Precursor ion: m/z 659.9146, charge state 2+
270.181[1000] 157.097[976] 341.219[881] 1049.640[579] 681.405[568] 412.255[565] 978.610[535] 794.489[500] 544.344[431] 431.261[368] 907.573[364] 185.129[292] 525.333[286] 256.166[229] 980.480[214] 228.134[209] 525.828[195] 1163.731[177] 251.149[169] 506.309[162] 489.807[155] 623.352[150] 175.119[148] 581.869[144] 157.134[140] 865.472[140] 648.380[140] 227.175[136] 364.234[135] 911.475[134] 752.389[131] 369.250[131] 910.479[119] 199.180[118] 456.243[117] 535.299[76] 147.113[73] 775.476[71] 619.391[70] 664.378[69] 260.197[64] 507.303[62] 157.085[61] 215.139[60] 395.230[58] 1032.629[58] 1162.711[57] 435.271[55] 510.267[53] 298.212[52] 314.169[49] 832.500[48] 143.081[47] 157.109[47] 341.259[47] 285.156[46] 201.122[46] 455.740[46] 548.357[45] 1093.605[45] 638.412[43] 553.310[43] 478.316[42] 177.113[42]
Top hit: [Carbamyl]-ILAAILHLGNLK
ID confidence: very likely, 90%
Mods: carbamylation on the N-terminus
Elemental formula: C61H107N17O15
Theoretical neutral mass: 1317.8133 Da
Mass error: +1.1 ppm
Matched intensity: 74%
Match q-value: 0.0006
From protein: Unconventional myosin-Id (Myo1d, Q63357)
Protein positions: 270-281
Taxon: Rattus norvegicus
Measured neutral mass: 1317.815 Da
Ion assignments:
143.081 internal AA
147.113 y(1)
157.097 b(1)
157.134 internal LA-CO
185.129 internal LA
199.180 internal IL-CO
227.175 internal IL
228.134 internal NL
251.149 internal LH
256.166 internal LAA
260.197 y(2)
270.181 b(2)
285.156 internal LGN
298.212 internal AIL
341.219 b(3)
364.234 internal ILH
369.250 internal LAAI
412.255 b(4)
431.261 y(4)
435.271 internal AILH
489.807 y(9)(2+)
544.344 y(5)
581.869 y(11)(2+)
664.378 y(6)-NH3
681.405 y(6)
775.476 b(7)
794.489 y(7)
907.573 y(8)
978.610 y(9)
1032.629 y(10)-NH3
1049.640 y(10)

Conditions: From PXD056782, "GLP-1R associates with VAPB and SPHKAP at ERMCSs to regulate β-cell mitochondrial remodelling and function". The biological material was derived from Rattus norvegicus. The study asks how the activated GLP-1 receptor in pancreatic beta cells links to mitochondrial remodelling. Anti-FLAG co-immunoprecipitates from rat INS-1 832/3 cells stably expressing SNAP/FLAG-tagged human GLP-1R were analysed by label-free LC-MS/MS to define receptor interactors under vehicle versus brief agonist stimulation. Proteolysis: trypsin. Fragmentation by HCD; spectra measured on Q Exactive.